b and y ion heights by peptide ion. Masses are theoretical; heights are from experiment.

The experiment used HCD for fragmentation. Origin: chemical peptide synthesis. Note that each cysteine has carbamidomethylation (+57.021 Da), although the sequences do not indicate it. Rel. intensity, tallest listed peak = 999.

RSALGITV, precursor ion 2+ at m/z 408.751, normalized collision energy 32
<peaks>
118.086: 310 "y1"
219.134: 609 "y2"
243.145: 10 "b5^2+"
315.178: 40 "b3"
350.211: 120 "b7^2+"
428.262: 100 "b4"
485.283: 999 "b5"
598.367: 789 "b6"
699.415: 240 "b7"
</peaks>

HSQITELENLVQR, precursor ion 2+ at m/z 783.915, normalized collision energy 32
<peaks>
175.119: 250 "y1"
225.098: 899 "b2"
303.178: 70 "y2"
353.157: 310 "b3"
402.246: 70 "y3"
466.241: 270 "b4"
515.330: 60 "y4"
567.289: 40 "b5"
629.373: 270 "y5"
696.331: 90 "b6"
758.416: 260 "y6"
809.415: 50 "b7"
871.500: 340 "y7"
938.458: 60 "b8"
1000.542: 310 "y8"
1052.501: 30 "b9"
1101.590: 999 "y9"
1165.585: 40 "b10"
1214.674: 579 "y10"
1264.653: 20 "b11"
1342.733: 669 "y11"
1429.765: 699 "y12"
</peaks>

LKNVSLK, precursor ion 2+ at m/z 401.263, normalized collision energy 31
<peaks>
147.113: 509 "y1"
242.186: 160 "b2"
260.197: 130 "y2"
344.721: 280 "y6^2+"
347.229: 330 "y3"
356.229: 50 "b3"
446.297: 130 "y4"
542.330: 120 "b5"
560.340: 999 "y5"
655.414: 20 "b6"
688.435: 450 "y6"
</peaks>

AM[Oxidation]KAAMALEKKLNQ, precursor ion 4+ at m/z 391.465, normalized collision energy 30
<peaks>
147.076: 989 "y1"
209.610: 90 "b4^2+"
219.080: 260 "b2"
245.128: 120 "b5^2+"
261.119: 180 "y2"
310.648: 90 "b6^2+"
315.700: 40 "y5^2+"
346.167: 70 "b7^2+"
347.175: 210 "b3"
380.222: 140 "y6^2+"
418.212: 400 "b4"
436.764: 509 "y7^2+"
472.282: 999 "y8^2+"
489.249: 460 "b5"
497.939: 130 "y13^3+"
502.298: 260 "y4"
537.802: 360 "y9^2+"
573.321: 190 "y10^2+"
608.840: 260 "y11^2+"
620.289: 350 "b6"
630.393: 460 "y5"
651.867: 70 "b12^2+"
691.327: 200 "b7"
759.436: 509 "y6"
872.520: 160 "y7"
943.557: 90 "y8"
</peaks>

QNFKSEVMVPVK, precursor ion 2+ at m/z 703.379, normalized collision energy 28
<peaks>
147.113: 260 "y1"
243.109: 130 "b2"
246.181: 40 "y2"
343.234: 999 "y3"
390.177: 70 "b3"
442.302: 80 "y4"
482.731: 30 "b8^2+"
508.794: 40 "y9^2+"
518.272: 30 "b4"
573.343: 60 "y5"
582.328: 40 "y10^2+"
630.326: 30 "b11^2+"
639.350: 80 "y11^2+"
734.347: 20 "b6"
833.415: 30 "b7"
888.486: 240 "y8"
964.456: 50 "b8"
1016.581: 90 "y9"
1063.524: 150 "b9"
1163.649: 90 "y10"
1259.645: 20 "b11"
</peaks>

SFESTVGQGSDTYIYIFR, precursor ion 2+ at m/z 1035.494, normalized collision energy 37
<peaks>
175.119: 450 "y1"
235.108: 929 "b2"
322.187: 280 "y2"
364.150: 490 "b3"
435.271: 250 "y3"
451.182: 40 "b4"
552.230: 40 "b5"
598.335: 450 "y4"
710.349: 80 "y12^2+"
711.419: 160 "y5"
874.482: 150 "y6"
975.530: 699 "y7"
1090.557: 140 "y8"
1177.589: 130 "y9"
1234.610: 679 "y10"
1362.669: 130 "y11"
1419.690: 999 "y12"
1518.759: 210 "y13"
1619.806: 70 "y14"
1706.838: 30 "y15"
</peaks>

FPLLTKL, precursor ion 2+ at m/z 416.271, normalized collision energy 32
<peaks>
132.102: 260 "y1"
245.128: 220 "b2"
260.197: 529 "y2"
342.736: 999 "y6^2+"
358.213: 80 "b3"
361.245: 480 "y3"
471.297: 40 "b4"
474.329: 599 "y4"
587.413: 589 "y5"
684.465: 260 "y6"
</peaks>

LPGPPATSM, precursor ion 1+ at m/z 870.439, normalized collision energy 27
<peaks>
211.144: 70 "b2"
268.166: 40 "b3"
338.138: 10 "y3"
365.218: 120 "b4"
462.271: 30 "b5"
506.228: 160 "y5"
533.308: 220 "b6"
603.281: 999 "y6"
634.356: 200 "b7"
660.302: 599 "y7"
721.388: 90 "b8"
757.355: 869 "y8"
</peaks>

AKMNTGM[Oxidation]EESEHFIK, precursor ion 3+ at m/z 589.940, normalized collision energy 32
<peaks>
147.113: 829 "y1"
200.139: 629 "b2"
260.197: 290 "y2"
331.180: 310 "b3"
380.703: 170 "y6^2+"
407.265: 340 "y3"
445.223: 60 "b4"
544.324: 440 "y4"
546.270: 250 "b5"
583.263: 70 "y9^2+"
603.292: 300 "b6"
611.774: 160 "y10^2+"
662.298: 410 "y11^2+"
673.367: 220 "y5"
681.277: 280 "b12^2+"
719.319: 220 "y12^2+"
750.327: 100 "b7"
754.811: 200 "b13^2+"
760.399: 999 "y6"
784.840: 589 "y13^2+"
879.370: 330 "b8"
889.441: 420 "y7"
1008.412: 90 "b9"
1018.484: 430 "y8"
1222.541: 80 "y10"
</peaks>